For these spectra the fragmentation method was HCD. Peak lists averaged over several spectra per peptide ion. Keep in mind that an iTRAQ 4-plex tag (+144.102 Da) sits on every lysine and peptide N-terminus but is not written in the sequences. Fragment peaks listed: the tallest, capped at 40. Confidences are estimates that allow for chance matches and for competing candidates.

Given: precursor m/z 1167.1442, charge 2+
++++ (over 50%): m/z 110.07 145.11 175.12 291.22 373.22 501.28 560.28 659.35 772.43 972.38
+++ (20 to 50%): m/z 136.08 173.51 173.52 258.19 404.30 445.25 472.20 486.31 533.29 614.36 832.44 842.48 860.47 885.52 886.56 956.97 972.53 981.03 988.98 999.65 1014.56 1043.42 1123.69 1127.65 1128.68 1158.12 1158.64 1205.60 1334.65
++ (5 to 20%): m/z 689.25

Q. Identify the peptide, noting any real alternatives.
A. LDQIKIEMLELGEMNIR (99%)

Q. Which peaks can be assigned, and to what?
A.
cleaved tag	145.11
y1	175.12
b1	258.19
b2	373.22
b3	501.28
y4	533.29
b4	614.36
y7	832.44
y13++	860.47
b5	886.56
y15-NH3++	972.53
y15++	981.03
b6	999.65
b7	1128.68
precursor-NH3++	1158.64
y10	1205.60
y11	1334.65

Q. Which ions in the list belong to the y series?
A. y1, y4, y7, y10, y11, y13 and y15.

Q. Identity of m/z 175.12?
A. The ion y1 gives the peak at m/z 175.12; it corresponds to the last residue (R), charge 1+.

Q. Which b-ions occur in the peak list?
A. b1, b2, b3, b4, b5, b6 and b7.